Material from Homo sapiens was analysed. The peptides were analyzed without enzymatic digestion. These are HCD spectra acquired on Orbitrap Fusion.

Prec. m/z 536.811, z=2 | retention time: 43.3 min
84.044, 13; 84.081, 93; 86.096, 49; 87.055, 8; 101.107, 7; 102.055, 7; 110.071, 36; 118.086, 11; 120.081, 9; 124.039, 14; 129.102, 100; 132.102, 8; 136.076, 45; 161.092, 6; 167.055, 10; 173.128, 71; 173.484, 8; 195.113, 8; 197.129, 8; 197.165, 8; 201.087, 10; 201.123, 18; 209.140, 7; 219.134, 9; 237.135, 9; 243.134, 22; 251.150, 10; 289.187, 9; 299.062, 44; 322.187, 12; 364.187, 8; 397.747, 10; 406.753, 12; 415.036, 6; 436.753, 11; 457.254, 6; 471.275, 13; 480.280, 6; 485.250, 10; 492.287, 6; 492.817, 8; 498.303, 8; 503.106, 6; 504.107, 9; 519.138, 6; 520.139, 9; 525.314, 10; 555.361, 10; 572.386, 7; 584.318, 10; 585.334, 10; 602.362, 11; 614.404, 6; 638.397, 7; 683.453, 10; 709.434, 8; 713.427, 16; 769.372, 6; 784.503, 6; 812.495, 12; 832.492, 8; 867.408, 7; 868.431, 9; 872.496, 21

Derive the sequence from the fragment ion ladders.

The precursor has m/z 536.811 and charge 2+, which gives a neutral mass of 1071.607 Da.

The y ladder begins at 19.018 (water plus a proton) and is read from the C-terminus:
y2 161.092: +142.074 = possibly A + A
y3 289.187: +128.095 = K
y5 525.314: +236.127 = a gap that may be H + V (this step gives no order)
y6 638.397: +113.083 = L/I
y7 709.434: +71.037 = A
y8 872.496: +163.062 = Y
From the last y ion to the intact peptide (MH+): 200.12 = a gap that may be L/I + S, or T + V (this step gives no order)

Reading the b ions from the N-terminus, with a proton (1.007) as the start:
b2 201.123: +200.116 = a gap that may be L/I + S, or T + V (this step gives no order)
b3 364.187: +163.064 = Y

Result: [200.116]YAL[236.127]K[142.074], incomplete where a mass is shown. L = Leu or Ile.

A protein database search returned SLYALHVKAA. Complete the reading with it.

SL weighs 200.116, for the gap of 200.116.
HV weighs 236.127, for the gap of 236.127.
AA weighs 142.074, for the gap of 142.074.
Whole peptide: calculated 1071.608 Da, measured 1071.607.

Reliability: 0.99
Ions assigned: 84.08 [K-NH3 immonium]; 86.10 [L/I immonium]; 101.11 [K immonium]; 110.07 [H immonium]; 136.08 [Y immonium]; 161.09 [y2]; 173.13 [a2]; 201.12 [b2]; 289.19 [y3]; 322.19 [int ALH]; 364.19 [b3]; 436.75 [y8²⁺]; 485.25 [int YALH]; 492.29 [b9²⁺]; 525.31 [y5]; 638.40 [y6]; 709.43 [y7]; 872.50 [y8]